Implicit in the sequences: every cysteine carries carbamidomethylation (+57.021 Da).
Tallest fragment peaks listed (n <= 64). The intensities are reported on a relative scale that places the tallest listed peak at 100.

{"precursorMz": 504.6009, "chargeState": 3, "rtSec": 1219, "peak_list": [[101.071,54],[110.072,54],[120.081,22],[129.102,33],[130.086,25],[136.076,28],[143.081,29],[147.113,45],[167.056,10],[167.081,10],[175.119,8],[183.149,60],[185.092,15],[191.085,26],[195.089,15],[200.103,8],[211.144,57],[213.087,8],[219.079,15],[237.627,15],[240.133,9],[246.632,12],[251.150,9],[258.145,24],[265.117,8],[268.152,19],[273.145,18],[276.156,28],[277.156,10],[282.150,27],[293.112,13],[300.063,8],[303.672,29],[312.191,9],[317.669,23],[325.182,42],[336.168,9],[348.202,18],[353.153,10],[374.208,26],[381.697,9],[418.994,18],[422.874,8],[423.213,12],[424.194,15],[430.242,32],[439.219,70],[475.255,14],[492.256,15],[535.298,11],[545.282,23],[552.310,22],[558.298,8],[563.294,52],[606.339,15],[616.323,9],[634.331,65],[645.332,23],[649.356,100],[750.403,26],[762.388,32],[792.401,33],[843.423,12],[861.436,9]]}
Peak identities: 101.071 (immonium Q); 110.072 (immonium H); 129.102 (y1-H2O+); 130.086 (y1-NH3+); 136.076 (immonium Y); 143.081 (int(AA)); 147.113 (y1+); 183.149 (a2+); 195.089 (int(HG)); 200.103 (int(AQ)); 211.144 (b2+); 237.627 (b5-H2O++); 246.632 (b5++); 251.150 (int(LH)); 258.145 (y2-H2O+); 265.117 (int(YE-CO)); 273.145 (b6-H2O++); 276.156 (y2+); 277.156 (int(LY)); 282.150 (b6++); 293.112 (int(YE)); 312.191 (int(TPL)); 317.669 (b7++); 325.182 (y5++); 348.202 (b3+); 374.208 (int(PLY)); 381.697 (b8++); 423.213 (b9-H2O++); 439.219 (y3+); 475.255 (y8++); 492.256 (b5+); 535.298 (a6+); 545.282 (b6-H2O+); 563.294 (b6+); 606.339 (a7+); 616.323 (b7-H2O+); 634.331 (b7+); 649.356 (y5+); 750.403 (y6+); 762.388 (b8+); 861.436 (y7-NH3+)
Proposed peptide: PLHGSAAQTPLYEK
ID confidence: 99%
Formula: C68H106N18O21 | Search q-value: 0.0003 | Protein's organism: Chlamydomonas reinhardtii | Neutral mass: 1510.781 Da | Residues whose order the peaks leave open: P1-L2, G4-S5, P10-L11

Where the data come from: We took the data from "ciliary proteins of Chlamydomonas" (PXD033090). Derived from Chlamydomonas reinhardtii. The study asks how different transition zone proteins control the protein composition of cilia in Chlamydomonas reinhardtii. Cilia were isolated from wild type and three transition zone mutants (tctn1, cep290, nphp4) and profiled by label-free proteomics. Conditions of this sample: strain: 21gr (CC-1690, mt+); genotype: wild type; material: cilia. The proteins had been digested by trypsin. Spectra were recorded on Q Exactive HF using HCD fragmentation.